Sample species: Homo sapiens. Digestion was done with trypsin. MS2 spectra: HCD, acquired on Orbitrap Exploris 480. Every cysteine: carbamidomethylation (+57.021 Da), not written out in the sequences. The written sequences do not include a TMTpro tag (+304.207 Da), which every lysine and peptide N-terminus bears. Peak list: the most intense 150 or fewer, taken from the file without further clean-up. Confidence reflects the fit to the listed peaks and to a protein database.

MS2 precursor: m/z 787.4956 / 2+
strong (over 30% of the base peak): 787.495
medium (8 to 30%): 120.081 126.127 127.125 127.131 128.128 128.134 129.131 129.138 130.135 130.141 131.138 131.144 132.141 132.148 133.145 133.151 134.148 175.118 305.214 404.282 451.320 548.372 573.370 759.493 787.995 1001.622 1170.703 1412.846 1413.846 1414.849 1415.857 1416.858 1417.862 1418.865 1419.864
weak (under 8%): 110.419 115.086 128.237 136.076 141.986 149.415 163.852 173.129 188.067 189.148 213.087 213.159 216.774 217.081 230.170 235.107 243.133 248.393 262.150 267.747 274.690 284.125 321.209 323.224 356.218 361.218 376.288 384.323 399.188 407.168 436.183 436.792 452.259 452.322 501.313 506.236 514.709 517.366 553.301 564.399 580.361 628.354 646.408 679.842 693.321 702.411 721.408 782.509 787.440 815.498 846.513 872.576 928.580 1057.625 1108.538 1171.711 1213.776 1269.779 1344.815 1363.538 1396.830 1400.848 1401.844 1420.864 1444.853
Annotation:
  787.495 p^2
  126.127 reporter
  130.135 reporter
  129.131 reporter
  127.125 reporter
  128.134 reporter
  129.138 reporter
  787.995 p^2 iso1
  131.144 reporter
  128.128 reporter
  131.138 reporter
  127.131 reporter
  132.141 reporter
  130.141 reporter
  134.148 reporter
  133.145 reporter
  132.148 reporter
  404.282 b1
  1170.703 y10
  133.151 reporter
  175.118 y1
  573.370 y5
  1001.622 b6
  759.493 b4
  305.214 whole tag
  646.408 b3
  928.580 y8
  872.576 b5
  1057.625 y9
  376.288 a1
  1171.711 y10 iso1
  361.218 y3
  815.498 y7
  517.366 b2
  356.218 LEI internal
  262.150 y2
  1213.776 b8
  702.411 y6
Candidate sequences:
  VLEILEVLVSR: 99%
PTMs: only the fixed ones | Chemical formula: C66[13C]7H129N15[15N]2O20 | Error: -0.6 ppm | Share of listed intensity explained: 64% | Cleavages seen: 9 of 10 | Taxon: Homo sapiens